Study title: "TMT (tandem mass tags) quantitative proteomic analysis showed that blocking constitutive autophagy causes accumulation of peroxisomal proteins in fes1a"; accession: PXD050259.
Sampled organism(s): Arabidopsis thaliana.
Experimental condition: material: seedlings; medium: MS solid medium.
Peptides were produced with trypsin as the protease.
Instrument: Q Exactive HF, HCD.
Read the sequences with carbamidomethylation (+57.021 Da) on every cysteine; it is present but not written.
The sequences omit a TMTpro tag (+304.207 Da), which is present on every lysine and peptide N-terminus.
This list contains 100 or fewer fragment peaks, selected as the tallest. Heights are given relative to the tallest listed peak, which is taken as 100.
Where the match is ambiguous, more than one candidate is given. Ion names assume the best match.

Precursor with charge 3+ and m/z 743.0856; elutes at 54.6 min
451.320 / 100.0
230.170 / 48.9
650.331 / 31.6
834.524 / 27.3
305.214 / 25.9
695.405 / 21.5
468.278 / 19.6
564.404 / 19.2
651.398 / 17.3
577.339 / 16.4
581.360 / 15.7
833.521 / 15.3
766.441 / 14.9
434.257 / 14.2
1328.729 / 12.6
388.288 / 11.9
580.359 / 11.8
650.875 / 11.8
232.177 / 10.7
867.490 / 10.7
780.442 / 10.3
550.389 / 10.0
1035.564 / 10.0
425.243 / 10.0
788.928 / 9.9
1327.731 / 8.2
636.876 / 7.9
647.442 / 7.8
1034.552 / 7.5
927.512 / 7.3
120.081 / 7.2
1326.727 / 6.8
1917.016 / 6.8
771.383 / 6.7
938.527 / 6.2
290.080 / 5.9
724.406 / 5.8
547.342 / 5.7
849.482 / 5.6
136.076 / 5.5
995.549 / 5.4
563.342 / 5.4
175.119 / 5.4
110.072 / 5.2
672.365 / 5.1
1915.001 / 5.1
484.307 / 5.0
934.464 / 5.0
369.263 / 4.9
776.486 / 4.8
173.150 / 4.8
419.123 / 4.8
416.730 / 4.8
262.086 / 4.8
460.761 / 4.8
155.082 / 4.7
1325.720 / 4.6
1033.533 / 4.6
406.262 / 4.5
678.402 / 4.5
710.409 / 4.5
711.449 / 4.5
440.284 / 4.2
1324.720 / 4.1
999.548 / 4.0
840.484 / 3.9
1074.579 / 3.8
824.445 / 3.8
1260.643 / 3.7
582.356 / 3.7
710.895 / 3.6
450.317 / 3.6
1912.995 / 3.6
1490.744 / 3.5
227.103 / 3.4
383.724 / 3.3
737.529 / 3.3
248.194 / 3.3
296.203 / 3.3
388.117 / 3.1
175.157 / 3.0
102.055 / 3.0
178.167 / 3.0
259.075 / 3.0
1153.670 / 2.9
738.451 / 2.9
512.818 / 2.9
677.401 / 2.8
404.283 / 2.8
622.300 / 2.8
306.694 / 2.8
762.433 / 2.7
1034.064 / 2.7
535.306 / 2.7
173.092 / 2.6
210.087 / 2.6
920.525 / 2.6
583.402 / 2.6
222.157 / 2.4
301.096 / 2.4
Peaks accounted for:
* 451.320 = y1
* 580.359 = y2
* 651.398 = y3
* 780.442 = y4
* 927.512 = y5
* 1074.579 = y6
* 1260.643 = y8
* 1490.744 = y10
* 369.263 = b1++
* 484.307 = b3++
* 512.818 = b4++
* 1153.670 = b5
* 577.339 = b5++
* 650.875 = b6++
* 724.406 = b7++
* 788.928 = b8++
* 824.445 = b9++
* 762.433 = y4-H2O
* 102.055 = imm E
* 120.081 = imm F
* 305.214 = intact tag
Ranking:
- KTEGEFFEAEK (prob. 99%)
Modifications: only the fixed ones
Molecular formula: C83[13C]21H162N16[15N]6O30
Monoisotopic mass: 2226.2354 Da
Mass error: -0.2 ppm
Order not shown by the fragments: T2-E3